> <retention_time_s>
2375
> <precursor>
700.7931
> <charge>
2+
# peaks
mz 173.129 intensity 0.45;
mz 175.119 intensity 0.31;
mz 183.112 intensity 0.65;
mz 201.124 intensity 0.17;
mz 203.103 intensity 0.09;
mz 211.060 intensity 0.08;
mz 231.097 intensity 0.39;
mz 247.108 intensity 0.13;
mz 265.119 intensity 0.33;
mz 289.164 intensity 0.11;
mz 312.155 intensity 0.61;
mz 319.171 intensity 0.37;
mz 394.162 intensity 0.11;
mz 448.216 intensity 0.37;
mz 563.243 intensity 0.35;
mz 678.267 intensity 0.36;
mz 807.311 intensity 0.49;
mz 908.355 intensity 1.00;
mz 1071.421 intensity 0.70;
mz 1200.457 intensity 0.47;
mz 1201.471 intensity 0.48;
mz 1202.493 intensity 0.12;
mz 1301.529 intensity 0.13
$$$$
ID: VTEYTEDDESGR
How sure: 99%
Next best: -
PTMs: none
Monoisotopic mass: 1399.5739 Da
Precursor mass error: -1.6 ppm
Explained intensity: 90%
Bonds covered: 10 of 11
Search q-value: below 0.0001
From protein: Extradiol ring-cleavage dioxygenase family protein (SPO3688, Q5LM76)
Order taken from the database: S10-G11
Assignments:
| m/z | ion |
|---|---|
| 908.36 | y8 |
| 1071.42 | y9 |
| 183.11 | b2-H2O |
| 312.16 | b3-H2O |
| 807.31 | y7 |
| 1200.46 | y10 |
| 173.13 | a2 |
| 231.10 | TE internal |
| 448.22 | y4 |
| 319.17 | y3 |
| 678.27 | y6 |
| 563.24 | y5 |
| 265.12 | YT internal |
| 175.12 | y1 |
| 201.12 | b2 |
| 247.11 | YT-H2O internal |
| 1301.53 | y11 |
| 394.16 | TEY internal |
| 203.10 | TE-CO internal |

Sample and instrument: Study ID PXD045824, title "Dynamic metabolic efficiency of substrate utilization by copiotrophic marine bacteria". The study's record names Alteromonas macleodii and Ruegeria pomeroyi DSS-3. Enzymatic digestion was performed using trypsin. What were the spectra measured on? Orbitrap Fusion.